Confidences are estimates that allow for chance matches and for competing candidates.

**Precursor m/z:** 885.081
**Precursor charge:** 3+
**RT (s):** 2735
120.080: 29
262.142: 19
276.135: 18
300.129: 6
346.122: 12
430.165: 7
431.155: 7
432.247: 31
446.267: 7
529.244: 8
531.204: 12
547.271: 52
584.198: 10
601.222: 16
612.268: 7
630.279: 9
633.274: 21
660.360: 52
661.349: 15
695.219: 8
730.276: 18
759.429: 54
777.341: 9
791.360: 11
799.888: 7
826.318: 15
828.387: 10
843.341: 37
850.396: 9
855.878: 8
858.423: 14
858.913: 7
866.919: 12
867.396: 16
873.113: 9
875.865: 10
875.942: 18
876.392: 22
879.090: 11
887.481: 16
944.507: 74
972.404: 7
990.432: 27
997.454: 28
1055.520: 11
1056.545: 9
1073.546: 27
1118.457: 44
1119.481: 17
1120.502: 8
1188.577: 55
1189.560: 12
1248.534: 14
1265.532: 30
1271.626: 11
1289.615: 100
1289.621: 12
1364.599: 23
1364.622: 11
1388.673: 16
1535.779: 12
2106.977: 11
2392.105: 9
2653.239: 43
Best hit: NGQDGEELFQFVTDEGQVIDGLDK [99%]
Modifications: none
Elemental formula: C114H173N29O44
Calculated monoisotopic mass: 2652.2191 Da
Explained intensity: 63%
Backbone bonds with an ion: 17 of 23
Stretches of unproven order: N1-Q3, D4-E6, G21-L22, D23-K24
Assignments:
Imm-F 120.080
y2 262.142
internal FQ 276.135
b3 300.129
y4 432.247
y5 547.271
b6-NH3 584.198
b6 601.222
y6 660.360
b7 730.276
y7 759.429
b8-NH3 826.318
b8 843.341
p-H2O+++ 879.090
y8 887.481
y9 944.507
b9-H2O 972.404
b9 990.432
y10-H2O 1055.520
y10 1073.546
b10 1118.457
y11 1188.577
b11-NH3 1248.534
b11 1265.532
y12-H2O 1271.626
y12 1289.621
b12 1364.622
y13 1388.673
y14 1535.779
b19 2106.977
b22 2392.105
p 2653.239

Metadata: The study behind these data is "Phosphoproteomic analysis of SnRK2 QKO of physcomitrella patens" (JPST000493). Sample details: organism: Physcomitrella patens. Proteolysis: trypsin. Measurements were performed with TripleTOF 5600 as the instrument.